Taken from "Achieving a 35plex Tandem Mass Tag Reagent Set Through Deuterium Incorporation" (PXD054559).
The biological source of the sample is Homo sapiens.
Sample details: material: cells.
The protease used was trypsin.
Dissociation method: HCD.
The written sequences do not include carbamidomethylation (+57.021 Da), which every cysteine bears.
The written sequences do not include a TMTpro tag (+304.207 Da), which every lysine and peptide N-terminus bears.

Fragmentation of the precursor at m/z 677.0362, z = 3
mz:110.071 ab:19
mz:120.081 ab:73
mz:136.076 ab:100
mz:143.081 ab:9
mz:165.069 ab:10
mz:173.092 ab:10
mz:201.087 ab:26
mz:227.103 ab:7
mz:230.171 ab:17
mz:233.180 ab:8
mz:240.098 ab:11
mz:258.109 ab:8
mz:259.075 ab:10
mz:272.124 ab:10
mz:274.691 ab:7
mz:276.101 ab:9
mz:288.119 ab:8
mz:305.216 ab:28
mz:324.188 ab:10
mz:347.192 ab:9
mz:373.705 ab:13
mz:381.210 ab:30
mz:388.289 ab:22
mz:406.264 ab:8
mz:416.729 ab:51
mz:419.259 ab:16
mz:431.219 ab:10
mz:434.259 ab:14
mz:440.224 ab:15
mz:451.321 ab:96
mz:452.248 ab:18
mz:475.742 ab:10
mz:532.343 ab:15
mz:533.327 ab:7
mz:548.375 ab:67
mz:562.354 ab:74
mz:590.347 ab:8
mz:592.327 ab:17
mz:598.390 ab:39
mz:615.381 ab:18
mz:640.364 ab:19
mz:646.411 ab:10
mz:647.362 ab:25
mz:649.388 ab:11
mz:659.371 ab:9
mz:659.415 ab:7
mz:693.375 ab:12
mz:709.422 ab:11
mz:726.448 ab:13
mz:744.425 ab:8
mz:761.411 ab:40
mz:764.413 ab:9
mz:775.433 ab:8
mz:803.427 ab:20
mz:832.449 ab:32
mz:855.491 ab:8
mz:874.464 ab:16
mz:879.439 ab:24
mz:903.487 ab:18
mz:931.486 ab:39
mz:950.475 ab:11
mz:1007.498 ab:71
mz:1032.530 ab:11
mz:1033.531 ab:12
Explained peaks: 120.08 [imm F]; 272.12 [int. AAE]; 305.22 [intact tag]; 419.26 [b1]; 451.32 [y1]; 532.34 [b2]; 598.39 [y2]; 709.42 [y3-NH3]; 726.45 [y3]; 761.41 [b4]; 832.45 [b5]; 855.49 [y4]; 903.49 [b6]; 1032.53 [b7]; 1033.53 [b7 M+1]
Candidate sequences:
  NLDNAAEAAEQFK	almost certain, 99%
PTMs: only the fixed ones
Mass error: +4.7 ppm
Explained intensity: 31%
Backbone bonds with an ion: 10 of 12
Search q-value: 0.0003
Protein match: DnaJ homolog subfamily C member 21 (DNAJC21, Q5F1R6)
Protein's organism: Homo sapiens